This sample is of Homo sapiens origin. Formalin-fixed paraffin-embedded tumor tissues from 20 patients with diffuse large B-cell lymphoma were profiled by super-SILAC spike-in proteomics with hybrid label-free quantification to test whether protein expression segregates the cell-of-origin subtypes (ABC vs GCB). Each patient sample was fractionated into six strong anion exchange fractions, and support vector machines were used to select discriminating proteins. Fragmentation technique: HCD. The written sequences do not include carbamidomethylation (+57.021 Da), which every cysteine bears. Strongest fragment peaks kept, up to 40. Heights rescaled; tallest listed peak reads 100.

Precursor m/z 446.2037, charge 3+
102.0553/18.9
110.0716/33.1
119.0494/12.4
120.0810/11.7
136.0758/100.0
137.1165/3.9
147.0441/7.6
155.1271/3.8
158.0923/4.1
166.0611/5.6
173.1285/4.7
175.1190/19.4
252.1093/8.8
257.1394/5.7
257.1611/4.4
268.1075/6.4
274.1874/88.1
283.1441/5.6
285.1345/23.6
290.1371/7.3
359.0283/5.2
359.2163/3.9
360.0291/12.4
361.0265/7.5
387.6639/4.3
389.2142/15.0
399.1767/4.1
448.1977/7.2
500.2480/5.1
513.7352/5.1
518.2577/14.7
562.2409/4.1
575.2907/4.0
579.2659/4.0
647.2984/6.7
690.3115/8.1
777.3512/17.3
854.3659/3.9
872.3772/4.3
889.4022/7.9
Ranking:
1. YFHNQEEN[+0.9840]VR	confident
Modified residues: deamidation on N8; Formula: C58H81N17O20; Theoretical neutral mass: 1335.5844 Da; Precursor error: +3.7 ppm; Explained intensity: 76%; Bond coverage: 8 of 9; Residues whose order the peaks leave open: Y1-F2
Peak assignments:
y1 +R	175.1190
y2 +V	274.1874
y3 +N[+0.9840]	389.2142
y4 +E	518.2577
y5 +E	647.2984
y7 +NQ	889.4022
y8^2+ +H	513.7352
b3 +YFH	448.1977
b4 +N	562.2409
y1-17	158.0923
y2-17	257.1611
y4-18	500.2480
y7-17	872.3772
a2	283.1441
internal HN	252.1093
internal FH-28	257.1394
internal FH	285.1345
internal FHN	399.1767
Imm-E	102.0553
Imm-H	110.0716
Imm-F	120.0810
Imm-Y	136.0758